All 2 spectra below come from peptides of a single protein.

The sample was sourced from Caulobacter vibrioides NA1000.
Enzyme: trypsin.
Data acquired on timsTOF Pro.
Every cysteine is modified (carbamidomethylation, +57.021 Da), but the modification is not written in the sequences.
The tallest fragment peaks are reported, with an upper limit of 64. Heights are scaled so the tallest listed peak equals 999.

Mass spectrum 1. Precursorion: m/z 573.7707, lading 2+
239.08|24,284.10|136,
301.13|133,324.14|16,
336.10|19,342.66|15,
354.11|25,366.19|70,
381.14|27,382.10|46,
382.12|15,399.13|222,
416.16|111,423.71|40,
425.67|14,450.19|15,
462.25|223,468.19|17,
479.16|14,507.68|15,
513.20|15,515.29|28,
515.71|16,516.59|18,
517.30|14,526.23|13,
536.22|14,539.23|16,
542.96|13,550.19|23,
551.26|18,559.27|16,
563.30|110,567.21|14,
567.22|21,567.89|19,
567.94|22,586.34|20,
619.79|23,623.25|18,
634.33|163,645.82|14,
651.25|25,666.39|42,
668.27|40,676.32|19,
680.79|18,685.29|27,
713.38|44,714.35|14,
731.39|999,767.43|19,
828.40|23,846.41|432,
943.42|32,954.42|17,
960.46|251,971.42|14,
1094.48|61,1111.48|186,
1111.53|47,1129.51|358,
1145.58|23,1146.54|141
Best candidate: WNDPATGVMR
Assignment confidence: confident
Peak assignments: y4 462.25; y5 563.30; y6 634.33; y7 731.39; y7^2 366.19; y8 846.41; y8^2 423.71; y9 960.46; b2 301.13; b3 416.16; b4 513.20; b6 685.29; y7-18 713.38; y8-18 828.40; y9-17 943.42; b2-17 284.10; b3-17 399.13; b5-17 567.22; b6-17 668.27; p 1146.54

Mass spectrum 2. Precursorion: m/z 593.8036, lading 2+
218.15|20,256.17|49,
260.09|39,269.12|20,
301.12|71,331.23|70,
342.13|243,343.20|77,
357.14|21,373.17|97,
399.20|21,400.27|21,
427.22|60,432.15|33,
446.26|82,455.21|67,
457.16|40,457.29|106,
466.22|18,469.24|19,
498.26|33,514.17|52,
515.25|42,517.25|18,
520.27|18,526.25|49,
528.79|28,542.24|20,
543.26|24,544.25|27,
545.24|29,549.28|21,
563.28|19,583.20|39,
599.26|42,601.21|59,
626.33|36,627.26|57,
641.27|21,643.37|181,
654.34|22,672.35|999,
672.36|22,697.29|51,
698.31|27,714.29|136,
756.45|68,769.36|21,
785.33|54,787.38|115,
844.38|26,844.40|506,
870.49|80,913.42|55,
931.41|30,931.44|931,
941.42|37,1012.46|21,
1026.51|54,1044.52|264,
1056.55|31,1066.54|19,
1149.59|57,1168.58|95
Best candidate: AALSGDPEDIAK
Assignment confidence: confident
Peak assignments: y2 218.15; y3 331.23; y4 446.26; y6 672.35; y7 787.38; y8 844.40; y9 931.44; y9^2 466.22; y10 1044.52; b3 256.17; b4 343.20; b6 515.25; y6-18 654.34; y7-18 769.36; y9-18 913.42; y10-18 1026.51; y11-18^2 549.28; int. SGD 260.09; int. DPE 342.13; int. SGDP 357.14; int. LSGD 373.17; int. PEDI 455.21; int. DPED 457.16; int. PEDIA 526.25

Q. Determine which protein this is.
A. Urocanate hydratase (hutU, B8H2R9).

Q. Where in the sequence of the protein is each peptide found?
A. AALSGDPEDIAK (362-373), WNDPATGVMR (521-530).

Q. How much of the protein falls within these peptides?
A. 22 of 554 residues (4%).